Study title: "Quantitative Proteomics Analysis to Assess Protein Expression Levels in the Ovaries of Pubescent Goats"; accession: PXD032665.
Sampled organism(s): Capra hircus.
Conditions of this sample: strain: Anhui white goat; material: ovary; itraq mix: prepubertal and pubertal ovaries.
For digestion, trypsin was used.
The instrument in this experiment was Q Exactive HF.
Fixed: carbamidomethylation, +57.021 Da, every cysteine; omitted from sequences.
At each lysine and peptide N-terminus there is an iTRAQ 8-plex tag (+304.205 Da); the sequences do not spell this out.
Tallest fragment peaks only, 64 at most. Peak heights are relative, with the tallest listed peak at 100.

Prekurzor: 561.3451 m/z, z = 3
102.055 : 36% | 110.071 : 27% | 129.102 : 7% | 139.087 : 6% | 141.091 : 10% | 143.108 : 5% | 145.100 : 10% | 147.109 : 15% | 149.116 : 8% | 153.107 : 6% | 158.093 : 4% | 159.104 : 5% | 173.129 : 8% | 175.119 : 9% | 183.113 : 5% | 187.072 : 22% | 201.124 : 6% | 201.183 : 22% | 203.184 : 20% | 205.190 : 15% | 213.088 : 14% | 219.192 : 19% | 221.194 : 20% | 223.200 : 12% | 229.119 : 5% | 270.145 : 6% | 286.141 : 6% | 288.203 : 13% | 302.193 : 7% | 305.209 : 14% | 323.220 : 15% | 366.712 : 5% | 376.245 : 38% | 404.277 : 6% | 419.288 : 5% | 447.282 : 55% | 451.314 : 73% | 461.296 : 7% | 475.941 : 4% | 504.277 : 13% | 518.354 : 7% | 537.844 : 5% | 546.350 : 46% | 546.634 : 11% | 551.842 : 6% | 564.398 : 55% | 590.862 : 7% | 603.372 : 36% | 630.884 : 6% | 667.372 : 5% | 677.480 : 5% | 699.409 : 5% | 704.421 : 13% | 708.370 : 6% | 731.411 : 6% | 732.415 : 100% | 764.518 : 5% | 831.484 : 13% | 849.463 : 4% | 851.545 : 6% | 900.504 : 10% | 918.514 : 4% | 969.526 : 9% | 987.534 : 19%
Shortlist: {"AAVGEVSSIIK": "99%"}
PTMs: only the fixed ones | Calculated mass: 1681.0235 Da | Precursor mass error: -6.0 ppm | Intensity explained: 58% | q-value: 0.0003 | Measured neutral mass: 1681.013 Da
Peak identities: 732.415 (b5), 451.314 (y1), 447.282 (b2), 564.398 (y2), 546.350 (b3), 376.245 (b1), 603.372 (b4), 102.055 (immonium E), 187.072 (GE internal), 987.534 (b8-H2O), 305.209 (intact tag), 704.421 (a5), 831.484 (b6), 900.504 (b7-H2O), 518.354 (a3), 851.545 (y5), 419.288 (a2), 764.518 (y4), 677.480 (y3), 229.119 (EV internal), 918.514 (b7)